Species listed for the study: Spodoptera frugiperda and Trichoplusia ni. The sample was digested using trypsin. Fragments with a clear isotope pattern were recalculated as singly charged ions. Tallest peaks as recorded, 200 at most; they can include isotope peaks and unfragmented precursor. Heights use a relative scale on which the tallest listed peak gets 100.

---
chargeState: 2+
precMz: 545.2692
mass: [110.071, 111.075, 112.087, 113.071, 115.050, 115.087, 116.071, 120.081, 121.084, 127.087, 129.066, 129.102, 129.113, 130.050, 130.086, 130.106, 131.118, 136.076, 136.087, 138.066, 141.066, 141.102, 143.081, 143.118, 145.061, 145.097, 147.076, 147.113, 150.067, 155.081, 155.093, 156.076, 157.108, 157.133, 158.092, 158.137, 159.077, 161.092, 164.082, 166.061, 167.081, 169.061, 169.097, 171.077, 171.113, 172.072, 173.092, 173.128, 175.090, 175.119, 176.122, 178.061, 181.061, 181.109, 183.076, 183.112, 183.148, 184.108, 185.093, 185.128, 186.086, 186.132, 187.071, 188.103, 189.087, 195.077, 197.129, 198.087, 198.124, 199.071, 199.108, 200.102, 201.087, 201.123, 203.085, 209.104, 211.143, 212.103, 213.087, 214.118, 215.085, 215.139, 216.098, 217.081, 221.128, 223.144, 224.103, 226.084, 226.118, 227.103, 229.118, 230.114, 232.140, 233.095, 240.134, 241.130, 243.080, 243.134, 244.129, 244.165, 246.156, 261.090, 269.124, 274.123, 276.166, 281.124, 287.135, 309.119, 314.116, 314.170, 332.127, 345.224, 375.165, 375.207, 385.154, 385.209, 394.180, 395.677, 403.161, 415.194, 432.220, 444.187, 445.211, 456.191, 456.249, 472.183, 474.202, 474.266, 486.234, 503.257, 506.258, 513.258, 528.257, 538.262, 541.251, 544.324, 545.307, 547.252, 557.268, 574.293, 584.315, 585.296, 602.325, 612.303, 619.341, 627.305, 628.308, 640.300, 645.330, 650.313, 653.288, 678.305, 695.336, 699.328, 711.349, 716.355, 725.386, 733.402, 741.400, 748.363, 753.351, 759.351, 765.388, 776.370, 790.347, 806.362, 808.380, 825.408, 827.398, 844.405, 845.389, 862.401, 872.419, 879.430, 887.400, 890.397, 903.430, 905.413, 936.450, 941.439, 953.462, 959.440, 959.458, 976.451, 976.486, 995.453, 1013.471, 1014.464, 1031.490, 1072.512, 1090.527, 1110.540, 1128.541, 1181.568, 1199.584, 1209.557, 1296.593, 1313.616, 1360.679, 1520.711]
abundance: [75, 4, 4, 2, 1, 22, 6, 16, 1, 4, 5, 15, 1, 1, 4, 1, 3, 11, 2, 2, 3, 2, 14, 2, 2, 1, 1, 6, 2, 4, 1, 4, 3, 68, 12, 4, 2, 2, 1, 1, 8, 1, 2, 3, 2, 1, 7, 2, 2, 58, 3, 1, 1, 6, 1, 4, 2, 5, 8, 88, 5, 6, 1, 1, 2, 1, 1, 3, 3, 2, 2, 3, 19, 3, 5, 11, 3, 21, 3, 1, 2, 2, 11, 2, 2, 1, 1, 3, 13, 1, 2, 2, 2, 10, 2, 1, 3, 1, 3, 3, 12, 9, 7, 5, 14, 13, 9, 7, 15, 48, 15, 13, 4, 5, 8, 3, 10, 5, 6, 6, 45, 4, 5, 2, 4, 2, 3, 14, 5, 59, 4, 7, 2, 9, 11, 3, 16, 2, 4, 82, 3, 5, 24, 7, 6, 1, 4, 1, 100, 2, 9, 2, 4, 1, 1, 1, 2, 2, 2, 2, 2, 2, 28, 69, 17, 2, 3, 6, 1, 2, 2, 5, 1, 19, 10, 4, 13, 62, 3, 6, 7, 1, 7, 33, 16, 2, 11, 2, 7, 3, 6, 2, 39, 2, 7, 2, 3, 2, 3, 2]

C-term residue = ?
Arginine (R)

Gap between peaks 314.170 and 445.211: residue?
For a gap of 131.041, the match is methionine (M), with residue mass 131.040.

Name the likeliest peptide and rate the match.
LAEMAAAGAER - 99%

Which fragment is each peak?
imm. R-NH3 112.087
internal AA-CO 115.087
internal AG 129.066
imm. R 129.113
internal AA 143.081
y1-H2O 157.108
a2 157.133
y1-NH3 158.092
a2 M+1 158.137
internal AE-CO 173.092
internal MA-CO 175.090
y1 175.119
y1 M+1 176.122
internal AE-H2O 183.076
b2 185.128
b2 M+1 186.132
internal AAG 200.102
internal AE 201.087
internal MA 203.085
internal AAA 214.118
internal EM-CO 233.095
internal EM-H2O 243.080
internal EM 261.090
internal MAA 274.123
y2-NH3 287.135
internal AEM-H2O 314.116
b3 314.170
internal AEM 332.127
internal AEMA 403.161
y4-NH3 415.194
y4 432.220
b4 445.211
y5-NH3 486.234
y5 503.257
y6-NH3 557.268
y6 574.293
y7-NH3 628.308
y7 645.330
y8-NH3 759.351
y8 776.370
y9-H2O 887.400
y9 905.413
y10 976.451

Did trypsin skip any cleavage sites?
Zero missed sites.

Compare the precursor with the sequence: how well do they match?
The mass error is -4.2 ppm, as the calculated m/z is 545.2715.

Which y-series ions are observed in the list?
y1, y4, y5, y6, y7, y8, y9 and y10.

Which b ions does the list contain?
b2, b3 and b4.